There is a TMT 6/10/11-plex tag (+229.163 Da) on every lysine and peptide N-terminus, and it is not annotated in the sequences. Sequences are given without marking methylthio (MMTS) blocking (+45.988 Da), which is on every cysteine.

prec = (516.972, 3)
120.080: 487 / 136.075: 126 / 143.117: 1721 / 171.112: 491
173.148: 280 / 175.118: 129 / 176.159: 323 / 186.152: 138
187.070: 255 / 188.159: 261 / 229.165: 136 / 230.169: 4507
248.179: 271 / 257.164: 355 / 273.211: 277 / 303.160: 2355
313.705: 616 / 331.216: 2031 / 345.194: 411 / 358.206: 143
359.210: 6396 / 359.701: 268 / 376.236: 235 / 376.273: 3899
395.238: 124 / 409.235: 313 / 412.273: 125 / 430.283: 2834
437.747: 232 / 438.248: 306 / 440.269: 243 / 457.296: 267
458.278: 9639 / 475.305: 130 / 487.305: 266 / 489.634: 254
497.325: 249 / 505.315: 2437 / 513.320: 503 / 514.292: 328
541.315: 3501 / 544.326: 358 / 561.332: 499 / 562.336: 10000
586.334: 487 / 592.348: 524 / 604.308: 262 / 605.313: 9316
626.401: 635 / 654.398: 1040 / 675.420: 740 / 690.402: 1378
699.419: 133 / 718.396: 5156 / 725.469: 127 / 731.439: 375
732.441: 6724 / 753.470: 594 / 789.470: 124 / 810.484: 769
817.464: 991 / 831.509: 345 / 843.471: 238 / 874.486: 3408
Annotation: 376.273 (y_1 +K), 505.315 (y_2 +E), 562.336 (y_3 +G), 675.420 (y_4 +I), 732.441 (y_5 +G), 831.509 (y_6 +V), 359.210 (b_1 +E), 458.278 (b_2 +V), 605.313 (b_3 +M[+15.9949]), 718.396 (b_4 +I), 817.464 (b_5 +V), 874.486 (b_6 +G), 487.305 (y_2-H2O), 544.326 (y_3-H2O), 440.269 (b_2-H2O), 541.315 (b_3-CH4SO), 654.398 (b_4-CH4SO), 753.470 (b_5-CH4SO), 810.484 (b_6-CH4SO), 331.216 (a_1), 430.283 (a_2), 690.402 (a_4), 789.470 (a_5), 143.117 (int(GI-CO)), 171.112 (int(GI)), 187.070 (int(GE)), 230.169 (whole tag)
Potential peptides:
- EVM[+15.9949]IVGIGEK (very high, 99%)
Molecular formula: C63[13C]8H123N13[15N]2O20S | Monoisotopic mass: 1547.8999 Da | Backbone bonds with an ion: 9 of 9 | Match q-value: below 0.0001 | Observed mass: 1547.894 Da

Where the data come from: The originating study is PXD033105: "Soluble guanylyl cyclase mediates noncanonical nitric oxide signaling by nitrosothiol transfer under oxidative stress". Species in the dataset: Mus musculus and Rattus norvegicus. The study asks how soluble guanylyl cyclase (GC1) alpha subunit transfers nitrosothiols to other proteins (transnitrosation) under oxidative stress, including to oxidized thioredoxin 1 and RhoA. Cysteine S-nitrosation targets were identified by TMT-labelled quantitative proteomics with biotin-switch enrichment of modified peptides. Digestion enzyme: trypsin. Run on Q Exactive HF.